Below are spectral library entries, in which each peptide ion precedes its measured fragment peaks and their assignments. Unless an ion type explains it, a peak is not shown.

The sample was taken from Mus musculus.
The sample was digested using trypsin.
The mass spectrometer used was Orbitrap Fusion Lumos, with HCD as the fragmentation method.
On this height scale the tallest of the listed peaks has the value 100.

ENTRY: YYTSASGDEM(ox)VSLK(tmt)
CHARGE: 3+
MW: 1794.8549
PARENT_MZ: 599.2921
| Product m/z | Abundance | assignment |
| ----- | ----- | ----- |
| 576.39 | 100 | y3 |
| 136.08 | 71 | Imm-Y |
| 376.28 | 66 | y1 |
| 299.14 | 43 | a2 |
| 489.36 | 41 | y2 |
| 675.46 | 31 | y4 |
| 230.17 | 19 | intact tag |
| 327.13 | 12 | b2 |
| 260.09 | 7 | int. SGD |
| 277.09 | 7 | int. EM(ox) |
| 758.50 | 6 | y5-CH4SO |
| 171.08 | 5 | int. TS-H2O |
| 956.36 | 5 | b9-H2O |
| 558.38 | 5 | y3-H2O |
| 259.07 | 5 | int. EM(ox)-H2O |
| 428.18 | 4 | b3 |
| 887.54 | 4 | y6-CH4SO |
| 449.13 | 4 | int. GDEM(ox) |
| 392.11 | 3 | int. DEM(ox) |
| 827.32 | 3 | b8-H2O |
| 331.13 | 3 | int. ASGD |
| 159.08 | 3 | int. SA |
| 389.13 | 3 | int. SGDE |
| 189.09 | 3 | int. TS |
| 245.08 | 3 | int. DE |
| 374.10 | 3 | int. DEM(ox)-H2O |
| 265.12 | 3 | int. YT |
| 410.17 | 3 | b3-H2O |
| 334.14 | 2 | int. M(ox)VS |
| 568.24 | 2 | b5-H2O |
| 302.10 | 2 | int. GDE |
| 974.37 | 2 | b9 |
| 822.50 | 2 | y5 |
Match probability: 99%